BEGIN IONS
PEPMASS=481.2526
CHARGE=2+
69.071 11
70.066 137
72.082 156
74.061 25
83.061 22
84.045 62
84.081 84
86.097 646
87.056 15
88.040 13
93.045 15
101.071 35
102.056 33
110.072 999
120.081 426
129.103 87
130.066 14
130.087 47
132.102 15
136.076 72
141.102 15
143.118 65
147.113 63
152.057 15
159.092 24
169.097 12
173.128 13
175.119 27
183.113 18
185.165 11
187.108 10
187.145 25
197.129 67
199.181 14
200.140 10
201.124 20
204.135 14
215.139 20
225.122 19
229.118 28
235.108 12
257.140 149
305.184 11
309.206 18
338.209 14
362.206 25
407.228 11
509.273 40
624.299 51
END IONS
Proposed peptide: [Gln->pyro-Glu]-QLLDFSQK
Match probability: 99%
Mods: cyclisation to pyroglutamate on the N-terminus
Formula: C44H68N10O14
Precursor mass error: -1.0 ppm
Cleavages seen: 5 of 7
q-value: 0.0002
From protein: Exportin-1 (Xpo1, Q6P5F9)
Species: Mus musculus
Neutral mass: 960.491 Da
Residues the ladder does not order: Q1-L2, S6-Q7
Peaks accounted for:
84.045: a1
84.081: immonium K-NH3
86.097: immonium L/I
88.040: immonium D
101.071: immonium Q
120.081: immonium F
129.103: y1-H2O
130.087: y1-NH3
147.113: y1
197.129: a2
225.122: b2
338.209: b3
362.206: y3
509.273: y4
624.299: y5

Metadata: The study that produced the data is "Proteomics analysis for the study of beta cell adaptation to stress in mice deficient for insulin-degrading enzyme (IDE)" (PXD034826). The sample under study is from Mus musculus. The sample: strain: NOD; material: pancreatic islets. Proteolysis was carried out with trypsin. The peptides were measured on timsTOF. Where isotope peaks gave a fragment's charge, it was converted to its singly charged m/z.